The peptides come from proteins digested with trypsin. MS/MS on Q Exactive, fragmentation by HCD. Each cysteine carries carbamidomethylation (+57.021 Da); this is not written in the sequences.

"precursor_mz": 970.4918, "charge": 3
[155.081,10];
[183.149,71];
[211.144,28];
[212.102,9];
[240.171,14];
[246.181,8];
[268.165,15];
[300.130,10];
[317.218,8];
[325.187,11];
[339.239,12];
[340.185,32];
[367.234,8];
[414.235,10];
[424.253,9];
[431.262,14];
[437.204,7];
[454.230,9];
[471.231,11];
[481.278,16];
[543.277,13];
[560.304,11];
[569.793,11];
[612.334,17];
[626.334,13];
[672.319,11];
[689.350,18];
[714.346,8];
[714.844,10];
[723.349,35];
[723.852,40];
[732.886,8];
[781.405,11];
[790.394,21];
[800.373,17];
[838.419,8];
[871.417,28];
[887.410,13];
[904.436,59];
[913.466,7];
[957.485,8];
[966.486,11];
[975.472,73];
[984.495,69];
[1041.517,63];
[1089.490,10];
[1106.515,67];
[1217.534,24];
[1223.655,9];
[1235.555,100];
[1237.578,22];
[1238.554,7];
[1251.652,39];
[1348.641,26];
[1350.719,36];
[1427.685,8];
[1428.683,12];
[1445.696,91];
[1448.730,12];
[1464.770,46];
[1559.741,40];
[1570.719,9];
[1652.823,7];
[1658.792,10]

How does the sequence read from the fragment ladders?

A precursor at m/z 970.4918 with charge 3+ means a neutral mass of 2908.454 Da.

y fragments, read from the C-terminus, starting with one water and one proton (19.018):
y2 246.181: +227.163 = possibly K + V
y3 317.218: +71.037 = A
y4 431.262: +114.044 = N
y5 560.304: +129.042 = E
y6 689.350: +129.046 = E
y7 790.394: +101.044 = T
y8 904.436: +114.042 = N
y9 975.472: +71.036 = A
y10 1106.515: +131.043 = M
y11 1235.555: +129.040 = E
y12 1348.641: +113.086 = L/I
y13 1445.696: +97.055 = P
y14 1559.741: +114.045 = N
y15 1658.792: +99.051 = V
Step from the final y ion to the whole peptide (MH+): 1250.67 = an open gap

b ions in order from the N-terminus, measured from a proton (1.007):
b 414.235: +413.228 = an open gap
b 543.277: +129.042 = E
b 672.319: +129.042 = E
b 800.373: +128.054 = Q
b 871.417: +71.044 = A
b 984.495: +113.078 = L/I
b 1041.517: +57.022 = G
b 1251.652: +210.135 = possibly L/I + P
b 1350.719: +99.067 = V
b 1464.770: +114.051 = N

Result: [gap 413.228]EEQALG[gap 210.135]VNPLEMANTEENA[gap 227.163], incomplete where a mass is shown. Each L may be isoleucine.

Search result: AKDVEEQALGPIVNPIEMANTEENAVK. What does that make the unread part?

AKDV weighs 413.227, for the gap of 413.228.
PI weighs 210.137, for the gap of 210.135.
VK weighs 227.163, for the gap of 227.163.
Peptide mass: 2908.449 Da (calculated).

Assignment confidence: firm, 99%
What each peak is:
155.081  int(GP)
183.149  int(PI-28)
211.144  int(PI)
212.102  int(NP)
246.181  y2
268.165  int(LGP)
317.218  y3
325.187  int(NPI)
340.185  int(PIE)
367.234  int(GPIV)
414.235  b4
424.253  int(PIVN)
431.262  y4
454.230  int(NPIE)
543.277  b5
560.304  y5
569.793  b11^2+
626.334  b12^2+
672.319  b6
689.350  y6
714.346  y13-18^2+
714.844  y13-17^2+
723.349  y13^2+
723.852  y13^2+ isotope
732.886  b14^2+
781.405  b15^2+
790.394  y7
800.373  b7
871.417  b8
887.410  y8-17
904.436  y8
966.486  b9-18
975.472  y9
984.495  b9
1041.517  b10
1089.490  y10-17
1106.515  y10
1217.534  y11-18
1223.655  a12
1235.555  y11
1251.652  b12
1348.641  y12
1350.719  b13
1427.685  y13-18
1428.683  y13-17
1445.696  y13
1464.770  b14
1559.741  y14
1658.792  y15